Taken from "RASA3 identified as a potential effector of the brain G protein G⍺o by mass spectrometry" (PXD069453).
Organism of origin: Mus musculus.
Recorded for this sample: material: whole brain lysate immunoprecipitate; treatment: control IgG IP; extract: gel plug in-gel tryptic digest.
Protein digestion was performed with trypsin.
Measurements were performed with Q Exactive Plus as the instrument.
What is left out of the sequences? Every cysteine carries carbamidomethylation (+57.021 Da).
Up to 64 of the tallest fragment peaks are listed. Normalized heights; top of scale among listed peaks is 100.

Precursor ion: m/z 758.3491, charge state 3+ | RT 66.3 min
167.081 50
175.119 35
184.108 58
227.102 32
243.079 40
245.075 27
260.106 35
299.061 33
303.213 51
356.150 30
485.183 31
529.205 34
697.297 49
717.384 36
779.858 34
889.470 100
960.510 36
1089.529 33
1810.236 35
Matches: {"QMEGTPAPEENEATAADIDRK": 0.90}
Calculated mass: 2272.0278 Da | Precursor error: -1.0 ppm | Share of listed intensity explained: 57% | Cleavages seen: 6 of 20 | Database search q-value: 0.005 | Taxon: Mus musculus | Stretches of unproven order: Q1-M2, E3-A7, P8-E12, T14-A15, A16-D19, R20-K21
Annotation:
227.102,int. PE
243.079,b2-NH3+
260.106,b2+
303.213,y2+
529.205,b5-H2O+
697.297,b7-H2O+
717.384,y6+
779.858,y14++
889.470,y8+
960.510,y9+